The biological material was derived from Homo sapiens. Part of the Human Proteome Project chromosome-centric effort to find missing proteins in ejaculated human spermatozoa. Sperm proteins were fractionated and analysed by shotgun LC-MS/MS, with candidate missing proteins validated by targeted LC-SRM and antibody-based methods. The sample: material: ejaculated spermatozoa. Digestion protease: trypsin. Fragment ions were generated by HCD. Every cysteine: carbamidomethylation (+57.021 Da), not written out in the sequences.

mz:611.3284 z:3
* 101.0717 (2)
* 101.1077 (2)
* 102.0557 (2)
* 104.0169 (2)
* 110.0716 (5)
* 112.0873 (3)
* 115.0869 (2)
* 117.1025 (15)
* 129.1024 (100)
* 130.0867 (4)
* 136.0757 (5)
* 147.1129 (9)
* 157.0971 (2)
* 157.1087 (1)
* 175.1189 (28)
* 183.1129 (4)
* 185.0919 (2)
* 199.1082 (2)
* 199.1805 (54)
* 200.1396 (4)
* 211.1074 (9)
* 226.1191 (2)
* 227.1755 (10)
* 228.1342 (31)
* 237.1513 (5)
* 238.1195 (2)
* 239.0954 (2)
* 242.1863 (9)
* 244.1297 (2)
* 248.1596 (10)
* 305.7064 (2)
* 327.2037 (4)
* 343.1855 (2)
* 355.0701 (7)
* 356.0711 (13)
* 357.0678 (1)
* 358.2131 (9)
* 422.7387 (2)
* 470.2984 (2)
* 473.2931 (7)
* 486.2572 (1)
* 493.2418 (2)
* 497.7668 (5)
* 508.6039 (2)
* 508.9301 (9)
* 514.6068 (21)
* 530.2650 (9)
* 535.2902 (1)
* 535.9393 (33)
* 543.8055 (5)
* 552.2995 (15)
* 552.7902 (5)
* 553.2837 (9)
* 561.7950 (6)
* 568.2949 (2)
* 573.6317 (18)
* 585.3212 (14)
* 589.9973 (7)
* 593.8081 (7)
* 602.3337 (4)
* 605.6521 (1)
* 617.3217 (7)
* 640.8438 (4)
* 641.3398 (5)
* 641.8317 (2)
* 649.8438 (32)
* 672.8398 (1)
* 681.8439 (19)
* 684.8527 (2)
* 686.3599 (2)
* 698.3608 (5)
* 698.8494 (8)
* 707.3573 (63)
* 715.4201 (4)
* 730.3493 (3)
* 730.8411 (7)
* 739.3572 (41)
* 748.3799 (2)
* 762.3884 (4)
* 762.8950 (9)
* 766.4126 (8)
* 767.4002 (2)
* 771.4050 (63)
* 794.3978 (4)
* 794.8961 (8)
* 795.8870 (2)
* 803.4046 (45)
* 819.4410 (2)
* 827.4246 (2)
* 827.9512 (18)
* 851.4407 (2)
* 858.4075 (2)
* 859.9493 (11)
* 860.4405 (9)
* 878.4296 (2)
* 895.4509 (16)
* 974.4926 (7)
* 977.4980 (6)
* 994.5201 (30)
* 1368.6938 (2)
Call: ILKDEM[Oxidation]NKEIEAARR [99%]
Mods: oxidation on M6
Formula: C76H134N24O26S
Monoisotopic mass: 1830.9622 Da
Intensity explained: 53%
Cleavages seen: 11 of 14
Taxon: Homo sapiens
Fragment matches:
* 101.1077 = Imm-K
* 102.0557 = Imm-E
* 112.0873 = Imm-R-NH3
* 157.1087 = y1-H2O
* 175.1189 = y1
* 199.1805 = a2
* 227.1755 = b2
* 237.1513 = y4++
* 358.2131 = y6++
* 422.7387 = y7++
* 470.2984 = b4
* 473.2931 = y4
* 486.2572 = int(LKDE)
* 493.2418 = y12+++
* 535.2902 = y9-NH3++
* 535.9393 = y13+++
* 543.8055 = y9++
* 573.6317 = y14+++
* 585.3212 = y10-CH4SO++
* 589.9973 = prec-CH4SO+++
* 602.3337 = y5
* 605.6521 = prec-NH3+++
* 617.3217 = y10++
* 649.8438 = y11-CH4SO++
* 672.8398 = y11-H2O++
* 681.8439 = y11++
* 707.3573 = b12-NH3++
* 715.4201 = y6
* 730.3493 = y12-H2O++
* 730.8411 = y12-NH3++
* 739.3572 = y12++
* 771.4050 = y13-CH4SO++
* 794.3978 = y13-H2O++
* 794.8961 = y13-NH3++
* 803.4046 = y13++
* 827.9512 = y14-CH4SO++
* 851.4407 = y14-NH3++
* 859.9493 = y14++